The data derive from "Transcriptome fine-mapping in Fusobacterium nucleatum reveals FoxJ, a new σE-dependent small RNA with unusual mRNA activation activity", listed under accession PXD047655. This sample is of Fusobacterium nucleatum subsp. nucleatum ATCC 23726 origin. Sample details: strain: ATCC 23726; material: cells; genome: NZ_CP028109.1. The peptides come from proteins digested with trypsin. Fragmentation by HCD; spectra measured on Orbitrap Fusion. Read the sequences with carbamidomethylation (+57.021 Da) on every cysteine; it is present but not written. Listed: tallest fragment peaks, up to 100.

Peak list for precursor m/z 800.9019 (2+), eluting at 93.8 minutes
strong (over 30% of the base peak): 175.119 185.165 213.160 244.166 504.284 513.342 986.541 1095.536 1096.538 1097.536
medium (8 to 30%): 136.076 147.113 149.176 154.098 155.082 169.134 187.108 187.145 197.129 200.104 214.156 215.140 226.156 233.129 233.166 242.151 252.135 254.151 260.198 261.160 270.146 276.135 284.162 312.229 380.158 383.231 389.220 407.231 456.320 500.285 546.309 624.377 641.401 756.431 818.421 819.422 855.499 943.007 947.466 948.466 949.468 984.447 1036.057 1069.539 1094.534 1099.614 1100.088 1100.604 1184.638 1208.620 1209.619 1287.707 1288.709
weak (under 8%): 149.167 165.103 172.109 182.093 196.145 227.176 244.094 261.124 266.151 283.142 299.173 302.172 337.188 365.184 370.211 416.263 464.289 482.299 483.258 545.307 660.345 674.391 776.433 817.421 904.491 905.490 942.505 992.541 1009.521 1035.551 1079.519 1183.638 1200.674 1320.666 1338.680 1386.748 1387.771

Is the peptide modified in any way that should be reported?
No reportable modification.

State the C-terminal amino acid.
Lysine (K)

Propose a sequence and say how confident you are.
KFGQMGFMGLPYPK, probability 99%

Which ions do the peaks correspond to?
136.08 = imm. Y | 147.11 = y1 | 226.16 = y2-H2O | 244.17 = y2 | 389.22 = y3-H2O | 407.23 = y3 | 504.28 = y4 | 674.39 = y6 | 984.45 = b9 | 1009.52 = y9 | 1069.54 = a10 | 1079.52 = b10-H2O | 1097.54 = b10

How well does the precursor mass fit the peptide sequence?
The calculated m/z comes out at 800.9044, for an error of -3.1 ppm.

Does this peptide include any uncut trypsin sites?
1 (after K1).

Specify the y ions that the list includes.
y1, y2, y3, y4, y6 and y9.